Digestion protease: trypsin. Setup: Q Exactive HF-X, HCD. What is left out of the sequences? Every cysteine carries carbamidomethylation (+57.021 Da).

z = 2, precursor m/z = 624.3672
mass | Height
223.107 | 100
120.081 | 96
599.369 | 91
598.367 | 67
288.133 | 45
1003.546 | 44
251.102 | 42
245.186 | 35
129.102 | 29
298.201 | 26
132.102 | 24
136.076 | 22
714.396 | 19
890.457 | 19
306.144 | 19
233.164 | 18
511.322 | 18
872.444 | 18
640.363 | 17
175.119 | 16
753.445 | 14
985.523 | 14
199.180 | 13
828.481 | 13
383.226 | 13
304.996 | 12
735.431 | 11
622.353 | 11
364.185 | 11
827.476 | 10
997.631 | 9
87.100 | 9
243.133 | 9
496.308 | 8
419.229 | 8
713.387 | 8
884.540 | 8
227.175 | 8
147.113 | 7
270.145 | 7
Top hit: SYLEKPATLLL
P(correct): 0.99
Elemental formula: C59H98N12O17
Calculated monoisotopic mass: 1246.7173 Da
Matched intensity: 38%
Bonds covered: 5 of 10
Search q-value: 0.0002
Order not shown by the fragments: S1-Y2, E4-T8
Ion assignments:
- 132.102: y(1)
- 136.076: Imm-Y
- 223.107: a(2)
- 227.175: y(2)-H2O
- 245.186: y(2)
- 251.102: b(2)
- 270.145: PAT internal
- 364.185: b(3)
- 383.226: PATL internal
- 872.444: b(8)-H2O
- 884.540: y(8)
- 890.457: b(8)
- 985.523: b(9)-H2O
- 997.631: y(9)
- 1003.546: b(9)